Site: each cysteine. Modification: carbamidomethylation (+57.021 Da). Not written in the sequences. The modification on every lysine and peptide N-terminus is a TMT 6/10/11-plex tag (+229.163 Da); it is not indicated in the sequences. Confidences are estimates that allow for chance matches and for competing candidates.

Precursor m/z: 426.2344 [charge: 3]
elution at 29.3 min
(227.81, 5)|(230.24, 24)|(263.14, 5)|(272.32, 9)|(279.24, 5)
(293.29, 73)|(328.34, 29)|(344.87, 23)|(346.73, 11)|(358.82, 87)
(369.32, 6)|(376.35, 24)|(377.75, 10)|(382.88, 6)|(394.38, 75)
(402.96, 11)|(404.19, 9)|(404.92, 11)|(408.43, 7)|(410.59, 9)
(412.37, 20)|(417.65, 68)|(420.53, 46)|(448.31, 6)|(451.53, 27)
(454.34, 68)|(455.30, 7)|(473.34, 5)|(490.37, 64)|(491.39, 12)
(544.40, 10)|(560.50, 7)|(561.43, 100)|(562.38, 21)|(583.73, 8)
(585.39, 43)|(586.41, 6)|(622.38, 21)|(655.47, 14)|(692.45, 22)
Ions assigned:
* 561.43 = y3
* 358.82 = b4++
* 394.38 = b5++
* 293.29 = b3++
* 454.34 = b2
* 490.37 = y2
* 420.53 = prec-H2O+++
* 585.39 = b3
* 451.53 = b6++
* 376.35 = y1
* 692.45 = y4
* 562.38 = y3 iso1
* 412.37 = y5++
* 491.39 = y2 iso1
* 346.73 = y4++
* 544.40 = y3-NH3
* 455.30 = b2 iso1
* 586.41 = b3 iso1
* 473.34 = y2-NH3
* 227.81 = b2++
Candidate peptides: {"SHMMANK": "near certain"}
Modifications: only the fixed ones
Elemental formula: C48[13C]8H95N13[15N]2O14S2
Precursor error: -1.5 ppm
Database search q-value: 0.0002
From protein: Protein polybromo-1 (PBRM1, Q86U86)
Position in protein: 711-717
Observed mass: 1275.681 Da
Order not shown by the fragments: S1-H2

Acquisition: The sample was taken from Homo sapiens. The protein sample was treated with trypsin for digestion. The instrument was Orbitrap Fusion Lumos, and the fragmentation method was CID. Fragment m/z values are accurate only to about 0.5.